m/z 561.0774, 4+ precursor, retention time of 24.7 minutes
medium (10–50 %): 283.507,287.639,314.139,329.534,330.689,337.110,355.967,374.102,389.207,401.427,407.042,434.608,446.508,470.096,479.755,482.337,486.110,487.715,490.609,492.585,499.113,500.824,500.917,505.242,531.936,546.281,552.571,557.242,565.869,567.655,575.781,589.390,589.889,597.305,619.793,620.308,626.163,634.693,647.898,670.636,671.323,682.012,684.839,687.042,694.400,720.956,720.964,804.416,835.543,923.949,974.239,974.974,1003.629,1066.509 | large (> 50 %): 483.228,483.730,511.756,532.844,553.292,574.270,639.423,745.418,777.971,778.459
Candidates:
1) GHHELIDYVITKGKVIYKK (90%)
Formula: C105H169N27O27
Backbone bonds with an ion: 6 of 18
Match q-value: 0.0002
Order taken from the database: G1-L5, D7-Y8, T11-K12, G13-K19
Assigned peaks:
mz,ion
532.844,y9++
777.971,y13++
574.270,b5
483.730,b8++ isotope
483.228,b8++
835.543,y7
546.281,a5
589.889,y10++ isotope
314.139,b3-H2O
287.639,b5++
589.390,y10++

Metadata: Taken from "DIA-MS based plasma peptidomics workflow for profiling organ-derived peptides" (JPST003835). The origin of the sample is Mus musculus. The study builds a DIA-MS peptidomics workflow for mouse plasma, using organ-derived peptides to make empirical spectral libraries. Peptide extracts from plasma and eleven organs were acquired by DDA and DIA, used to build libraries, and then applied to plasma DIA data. Sample details: material: liver; extract: endogenous peptide extract. Protease treatment was omitted before the peptides were measured. Data acquired on timsTOF HT.